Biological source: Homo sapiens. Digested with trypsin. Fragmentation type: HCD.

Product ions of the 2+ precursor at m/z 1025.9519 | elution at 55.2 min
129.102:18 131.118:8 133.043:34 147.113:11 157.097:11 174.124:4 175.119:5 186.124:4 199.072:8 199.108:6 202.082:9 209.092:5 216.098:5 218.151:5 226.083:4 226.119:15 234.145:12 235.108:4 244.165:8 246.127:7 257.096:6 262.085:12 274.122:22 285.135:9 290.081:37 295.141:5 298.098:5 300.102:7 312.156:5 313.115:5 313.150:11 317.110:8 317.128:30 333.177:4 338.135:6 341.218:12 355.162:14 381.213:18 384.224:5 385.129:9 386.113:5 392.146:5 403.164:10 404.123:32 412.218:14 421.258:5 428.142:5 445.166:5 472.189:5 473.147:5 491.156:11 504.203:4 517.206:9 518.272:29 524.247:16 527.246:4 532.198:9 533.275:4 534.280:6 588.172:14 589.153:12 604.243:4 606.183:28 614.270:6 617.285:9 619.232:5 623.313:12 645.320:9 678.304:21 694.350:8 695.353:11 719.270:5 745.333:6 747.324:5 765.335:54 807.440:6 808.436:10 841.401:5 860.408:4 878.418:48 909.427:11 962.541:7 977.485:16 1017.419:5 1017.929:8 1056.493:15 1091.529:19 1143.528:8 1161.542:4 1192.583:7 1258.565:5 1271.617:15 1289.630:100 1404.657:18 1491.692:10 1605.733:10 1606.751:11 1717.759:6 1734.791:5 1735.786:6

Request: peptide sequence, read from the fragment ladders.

The precursor m/z of 1025.9519 at charge 2+ translates to a neutral mass of 2049.889 Da.

y series | from C-terminus | start H2O + H+ (19.018):
y1 147.113: +128.095 = K
y2 234.145: +87.032 = S
y3 381.213: +147.068 = F
y4 518.272: +137.059 = H
y5 678.304: +160.032 = C(+57.02)
y6 765.335: +87.031 = S
y7 878.418: +113.083 = L/I
y8 977.485: +99.067 = V
y9 1091.529: +114.044 = N
y10 1192.583: +101.054 = T
y11 1289.630: +97.047 = P
y12 1404.657: +115.027 = D
y13 1491.692: +87.035 = S
y14 1605.733: +114.041 = N
y15 1734.791: +129.058 = E
Gap from the last y ion to MH+: 316.11 = an unassigned stretch

The b-ion series, read from the N-terminus, with a start of 1.007 (one proton):
b(n) 157.097: +156.090 = possibly R, or G + V
b(n) 317.128: +160.031 = C(+57.02)

So far the sequence reads [gap 156.090]C[Carbamidomethyl]ENSDPTNVLSC[Carbamidomethyl]HFSK, with masses in place of the unread parts. L stands for leucine or isoleucine, which have the same mass.

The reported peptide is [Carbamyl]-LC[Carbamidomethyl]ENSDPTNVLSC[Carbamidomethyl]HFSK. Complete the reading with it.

The gap of 156.090 is [Carbamyl]-L, calculated 156.090.
Calculated mass 2049.888 Da; observed 2049.889 Da.

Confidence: firm
Peaks accounted for: 1289.63 y11, 765.34 y6, 878.42 y7, 290.08 int C[Carbamidomethyl]E, 133.04 Imm-C(cam), 404.12 int C[Carbamidomethyl]EN, 317.13 b2, 518.27 y4, 678.30 y5, 1091.53 y9, 1404.66 y12, 129.10 a1, 381.21 y3, 977.49 y8, 1271.62 y11-H2O, 412.22 int PTNV, 234.15 y2, 262.09 int C[Carbamidomethyl]E-CO, 147.11 y1, 313.15 int PTN, 491.16 int C[Carbamidomethyl]ENS, 157.10 b1, 1491.69 y13, 1605.73 y14, 385.13 int SC[Carbamidomethyl]H, 202.08 int NS, 645.32 y11(2+), 285.14 int HF, 532.20 int SC[Carbamidomethyl]HF, 317.11 int NSD, 1192.58 y10, 199.11 int PT, 1717.76 y15-NH3, 1735.79 y15 isotope, 298.10 int C[Carbamidomethyl]H, 445.17 int C[Carbamidomethyl]HF, 295.14 int PTN-H2O, 386.11 int C[Carbamidomethyl]EN-H2O, 747.32 y6-H2O, 1734.79 y15, 216.10 int TN, 235.11 int FS, 860.41 y7-H2O